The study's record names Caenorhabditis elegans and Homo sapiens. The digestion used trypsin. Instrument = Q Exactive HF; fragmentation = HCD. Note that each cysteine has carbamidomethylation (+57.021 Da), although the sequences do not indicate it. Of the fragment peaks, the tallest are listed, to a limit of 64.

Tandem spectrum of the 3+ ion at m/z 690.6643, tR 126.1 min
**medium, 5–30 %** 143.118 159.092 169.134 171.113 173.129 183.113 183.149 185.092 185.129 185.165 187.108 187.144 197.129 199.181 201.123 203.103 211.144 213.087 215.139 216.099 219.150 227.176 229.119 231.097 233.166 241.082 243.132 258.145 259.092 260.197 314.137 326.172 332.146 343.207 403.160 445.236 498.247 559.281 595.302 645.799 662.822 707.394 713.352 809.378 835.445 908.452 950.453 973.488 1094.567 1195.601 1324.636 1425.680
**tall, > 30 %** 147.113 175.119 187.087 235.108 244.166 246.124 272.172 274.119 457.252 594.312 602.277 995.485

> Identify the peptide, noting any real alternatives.
SWEELTETVCQLHNAPR
Est. probability: 99%
Lower-ranked matches: -

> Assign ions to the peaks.
159.09,W immonium
173.13,int. TV-CO
175.12,y1
183.11,int. TV-H2O
187.14,int. LT-CO
197.13,int. LT-H2O
201.12,int. TV
203.10,int. TE-CO
213.09,int. TE-H2O
215.14,int. LT
231.10,int. TE
241.08,int. EE-H2O
243.13,int. EL
246.12,a2
259.09,int. EE
272.17,y2
274.12,b2
314.14,int. TET-H2O
332.15,int. TET
343.21,y3
403.16,b3
457.25,y4
498.25,y8^2
594.31,y5
662.82,y11^2
707.39,y6
713.35,y12^2
835.45,y7
995.49,y8
1094.57,y9
1195.60,y10
1324.64,y11
1425.68,y12

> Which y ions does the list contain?
y1, y2, y3, y4, y5, y6, y7, y8, y9, y10, y11 and y12.

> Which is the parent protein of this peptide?
UDENN FNIP1/2-type domain-containing protein (fnip-2, H2L0I8, Caenorhabditis elegans), residues 462 to 478.

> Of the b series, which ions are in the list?
b2 and b3.

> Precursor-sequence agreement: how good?
Compared with the calculated m/z (690.6618), the error amounts to +3.6 ppm.